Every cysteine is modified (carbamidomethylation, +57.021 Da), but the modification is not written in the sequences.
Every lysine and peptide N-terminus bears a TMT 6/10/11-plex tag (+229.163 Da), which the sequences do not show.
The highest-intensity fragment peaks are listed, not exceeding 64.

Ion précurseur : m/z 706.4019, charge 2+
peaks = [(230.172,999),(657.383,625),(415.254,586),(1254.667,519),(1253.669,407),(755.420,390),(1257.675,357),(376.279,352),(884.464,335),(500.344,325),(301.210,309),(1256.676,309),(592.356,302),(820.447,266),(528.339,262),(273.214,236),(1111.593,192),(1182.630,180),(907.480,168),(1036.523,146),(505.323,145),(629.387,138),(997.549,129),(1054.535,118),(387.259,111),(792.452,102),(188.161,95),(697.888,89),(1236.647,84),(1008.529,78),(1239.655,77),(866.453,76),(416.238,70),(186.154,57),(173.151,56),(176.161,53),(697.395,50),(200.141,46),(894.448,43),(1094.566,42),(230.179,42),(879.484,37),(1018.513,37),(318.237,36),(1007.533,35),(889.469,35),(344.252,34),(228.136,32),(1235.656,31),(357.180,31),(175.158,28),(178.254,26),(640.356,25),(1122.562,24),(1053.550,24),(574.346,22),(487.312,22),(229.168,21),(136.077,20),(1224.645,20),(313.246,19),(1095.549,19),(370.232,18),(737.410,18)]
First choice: ANIEYSEK, probability 99%
Chemical formula: C57[13C]8H104N12[15N]2O20; From protein: peptidylprolyl isomerase (Dhaf_0132, B8FZB8); Residues: 303-310; Protein's organism: Desulfitobacterium hafniense; Observed mass: 1410.789 Da; Residues the ladder does not order: none
Identified fragments: [(136.077, "immonium Y"), (200.141, "int(NI-CO)"), (228.136, "int(NI)"), (230.172, "whole tag"), (273.214, "a1"), (301.210, "b1"), (357.180, "int(NIE)"), (376.279, "y1"), (387.259, "a2"), (415.254, "b2"), (487.312, "y2-H2O"), (500.344, "a3"), (505.323, "y2"), (528.339, "b3"), (574.346, "y3-H2O"), (592.356, "y3"), (629.387, "a4"), (640.356, "b4-NH3"), (657.383, "b4"), (697.395, "parent-H2O++"), (697.888, "parent-NH3++"), (737.410, "y4-H2O"), (755.420, "y4"), (792.452, "a5"), (820.447, "b5"), (866.453, "y5-H2O"), (879.484, "a6"), (884.464, "y5"), (889.469, "b6-H2O"), (907.480, "b6"), (997.549, "y6"), (1008.529, "a7"), (1018.513, "b7-H2O"), (1036.523, "b7"), (1094.566, "y7-NH3"), (1111.593, "y7")]

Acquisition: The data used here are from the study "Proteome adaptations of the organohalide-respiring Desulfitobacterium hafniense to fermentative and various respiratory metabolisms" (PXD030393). The sample derives from Desulfitobacterium hafniense DCB-2. Recorded for this sample: strain: DCB-2; material: cells; extract: OFF-Gel peptide fraction; fraction: 01. Proteins were subjected to digestion with trypsin. The instrument in this experiment was Orbitrap Fusion Lumos; ions were fragmented by HCD.